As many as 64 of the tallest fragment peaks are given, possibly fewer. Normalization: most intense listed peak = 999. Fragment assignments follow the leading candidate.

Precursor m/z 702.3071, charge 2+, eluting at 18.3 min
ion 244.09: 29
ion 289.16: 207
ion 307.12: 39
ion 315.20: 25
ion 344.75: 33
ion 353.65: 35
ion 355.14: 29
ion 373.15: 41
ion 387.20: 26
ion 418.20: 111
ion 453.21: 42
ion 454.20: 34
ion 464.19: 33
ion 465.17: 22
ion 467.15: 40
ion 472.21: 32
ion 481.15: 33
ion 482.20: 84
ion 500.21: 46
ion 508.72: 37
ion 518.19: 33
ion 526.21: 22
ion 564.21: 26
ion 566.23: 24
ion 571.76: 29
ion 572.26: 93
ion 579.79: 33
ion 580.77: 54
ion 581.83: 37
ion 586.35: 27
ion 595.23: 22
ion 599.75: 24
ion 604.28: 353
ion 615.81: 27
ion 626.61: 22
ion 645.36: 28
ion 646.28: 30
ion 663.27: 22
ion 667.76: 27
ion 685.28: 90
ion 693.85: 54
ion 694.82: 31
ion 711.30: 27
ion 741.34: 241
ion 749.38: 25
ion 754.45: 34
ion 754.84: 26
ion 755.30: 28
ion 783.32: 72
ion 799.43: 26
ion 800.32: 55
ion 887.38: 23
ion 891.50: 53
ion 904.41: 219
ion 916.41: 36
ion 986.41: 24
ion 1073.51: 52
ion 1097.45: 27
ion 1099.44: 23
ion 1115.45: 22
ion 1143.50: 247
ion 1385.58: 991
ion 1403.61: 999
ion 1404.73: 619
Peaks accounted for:
  289.16 y2
  418.20 y3
  604.28 y4
  741.34 y5
  904.41 y6
  580.77 y8++
  244.09 b2
  500.21 b4
  663.27 b5
  800.32 b6
  986.41 b7
  1115.45 b8
  887.38 y6-NH3
  1143.50 y8-NH3
  571.76 y8-H2O++
  572.26 y8-NH3++
  482.20 b4-H2O
  783.32 b6-NH3
  1097.45 b8-H2O
  1403.61 precursor
Best candidate: QDQQYHWENR
Assignment confidence: very high
Mods: none | Formula: C60H82N20O20 | Mass error: -1.3 ppm | Intensity explained: 50% | Bond coverage: 6 of 9 | Organism: Caulobacter vibrioides | Precursor neutral mass: 1402.600 Da

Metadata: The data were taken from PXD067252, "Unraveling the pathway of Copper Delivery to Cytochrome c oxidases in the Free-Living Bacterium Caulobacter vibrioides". Taxonomy: Caulobacter vibrioides NA1000. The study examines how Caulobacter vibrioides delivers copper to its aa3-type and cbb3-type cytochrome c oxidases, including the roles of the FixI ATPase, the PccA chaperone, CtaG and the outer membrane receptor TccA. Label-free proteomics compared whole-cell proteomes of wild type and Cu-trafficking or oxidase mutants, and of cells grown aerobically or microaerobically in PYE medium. Conditions of this sample: strain: NA1000; material: whole cells. Cleaved with trypsin. Acquisition instrument: timsTOF Pro.